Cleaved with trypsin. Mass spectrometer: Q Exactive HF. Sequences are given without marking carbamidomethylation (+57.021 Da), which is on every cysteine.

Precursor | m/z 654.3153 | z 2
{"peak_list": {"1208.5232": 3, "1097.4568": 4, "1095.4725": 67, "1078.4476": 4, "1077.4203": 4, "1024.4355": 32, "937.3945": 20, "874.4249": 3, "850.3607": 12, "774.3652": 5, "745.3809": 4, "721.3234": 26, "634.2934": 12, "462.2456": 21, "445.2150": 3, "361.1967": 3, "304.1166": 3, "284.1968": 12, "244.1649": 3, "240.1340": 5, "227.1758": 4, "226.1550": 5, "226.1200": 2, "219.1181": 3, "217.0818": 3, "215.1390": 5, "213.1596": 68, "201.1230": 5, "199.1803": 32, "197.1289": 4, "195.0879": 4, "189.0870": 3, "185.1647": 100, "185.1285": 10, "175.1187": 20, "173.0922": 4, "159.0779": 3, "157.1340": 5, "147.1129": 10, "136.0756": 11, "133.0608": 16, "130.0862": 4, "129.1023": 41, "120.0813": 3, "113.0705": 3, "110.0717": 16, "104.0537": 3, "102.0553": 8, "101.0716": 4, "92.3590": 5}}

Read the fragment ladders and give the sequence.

The neutral mass of the precursor (m/z 654.3153, 2+) is 1306.616 Da.

y ladder from the C-terminus, baseline water + proton = 19.018:
y1 175.1187: +156.1009 = R
y2 361.1967: +186.0780 = W
y3 462.2456: +101.0489 = T
y5 634.2934: +172.0478 = tentatively D + G, order unknown
y6 721.3234: +87.0300 = S
y7 850.3607: +129.0373 = E
y8 937.3945: +87.0338 = S
y9 1024.4355: +87.0410 = S
y10 1095.4725: +71.0370 = A
Going from the last y ion to the whole peptide (MH+): 212.15 = tentatively L/I + V, order unknown

For the b series, read from the N-terminus and start from a proton (1.007):
b2 213.1596: +212.1523 = tentatively L/I + V, order unknown
b3 284.1968: +71.0372 = A

Together the steps give [gap 212.1523]ASSES[gap 172.0478]TWR, with each open stretch written as its mass.

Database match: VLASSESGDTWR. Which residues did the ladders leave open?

212.1523: VL, 212.152 by calculation
172.0478: GD, 172.048 by calculation
Peptide mass: 1306.615 Da (calculated).

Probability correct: 99%
Peak identities: {"a2": 185.1647, "b2": 213.1596, "y10": 1095.4725, "y9": 1024.4355, "y6": 721.3234, "y3": 462.2456, "y8": 937.3945, "y1": 175.1187, "b3": 284.1968, "y7": 850.3607, "y5": 634.2934, "internal LA": 185.1285, "E immonium": 102.0553, "internal LA-CO": 157.1340, "y10-NH3": 1078.4476, "y3-NH3": 445.2150, "y2": 361.1967, "internal SE-CO": 189.0870, "internal SE": 217.0818, "internal AS": 159.0779}